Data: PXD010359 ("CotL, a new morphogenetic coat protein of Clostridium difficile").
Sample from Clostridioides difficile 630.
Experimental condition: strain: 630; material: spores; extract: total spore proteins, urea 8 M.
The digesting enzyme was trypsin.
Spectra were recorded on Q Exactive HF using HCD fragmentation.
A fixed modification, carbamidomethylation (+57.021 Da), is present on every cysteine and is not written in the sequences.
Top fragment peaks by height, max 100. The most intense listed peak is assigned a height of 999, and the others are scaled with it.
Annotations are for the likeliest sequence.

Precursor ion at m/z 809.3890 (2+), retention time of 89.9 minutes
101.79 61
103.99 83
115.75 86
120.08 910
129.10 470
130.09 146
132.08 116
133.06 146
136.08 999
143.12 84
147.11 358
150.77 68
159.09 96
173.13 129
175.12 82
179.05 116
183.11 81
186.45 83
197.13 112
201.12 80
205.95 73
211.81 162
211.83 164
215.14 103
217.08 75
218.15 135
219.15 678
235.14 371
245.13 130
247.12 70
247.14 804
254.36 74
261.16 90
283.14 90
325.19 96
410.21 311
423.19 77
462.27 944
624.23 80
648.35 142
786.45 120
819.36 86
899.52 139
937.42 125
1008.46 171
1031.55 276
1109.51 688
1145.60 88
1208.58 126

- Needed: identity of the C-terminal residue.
  Lysine [K].

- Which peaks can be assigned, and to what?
  120.08: F immonium
129.10: y1-H2O
130.09: y1-NH3
136.08: Y immonium
147.11: y1
159.09: W immonium
201.12: y2-NH3
218.15: y2
219.15: a2
245.13: internal PF
247.14: b2
410.21: b3
462.27: y4
648.35: y5
937.42: y7
1008.46: y8
1109.51: y9
1208.58: y10

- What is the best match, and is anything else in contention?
  VFYVTAECWPFAK [0.99]

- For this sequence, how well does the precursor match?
  m/z (calc) = 809.3921; error = -3.9 ppm.